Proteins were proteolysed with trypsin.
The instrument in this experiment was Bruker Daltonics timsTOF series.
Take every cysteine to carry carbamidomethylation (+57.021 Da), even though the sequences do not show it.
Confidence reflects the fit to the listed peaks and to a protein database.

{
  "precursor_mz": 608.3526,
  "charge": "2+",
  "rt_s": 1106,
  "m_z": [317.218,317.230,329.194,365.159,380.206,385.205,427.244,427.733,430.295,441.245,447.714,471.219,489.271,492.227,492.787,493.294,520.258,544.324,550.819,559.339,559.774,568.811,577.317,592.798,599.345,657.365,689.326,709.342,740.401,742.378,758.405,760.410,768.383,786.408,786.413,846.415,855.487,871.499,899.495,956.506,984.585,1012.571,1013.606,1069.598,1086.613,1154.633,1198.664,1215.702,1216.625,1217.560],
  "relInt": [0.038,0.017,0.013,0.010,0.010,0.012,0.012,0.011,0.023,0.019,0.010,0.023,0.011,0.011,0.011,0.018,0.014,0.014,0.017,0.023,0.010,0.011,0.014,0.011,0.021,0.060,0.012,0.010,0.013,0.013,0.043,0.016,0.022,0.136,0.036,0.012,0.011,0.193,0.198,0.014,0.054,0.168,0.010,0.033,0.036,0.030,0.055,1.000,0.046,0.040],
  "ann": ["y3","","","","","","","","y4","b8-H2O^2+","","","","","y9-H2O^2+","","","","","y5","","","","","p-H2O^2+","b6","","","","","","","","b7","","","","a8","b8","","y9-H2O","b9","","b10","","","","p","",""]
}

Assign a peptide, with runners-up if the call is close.
1. RGKSVEEILGK	99%

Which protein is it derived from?
Small ribosomal subunit protein uS5 (rpsE, P0A7W3, Escherichia coli), residues 157 to 167.

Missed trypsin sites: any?
2: after R1 and K3.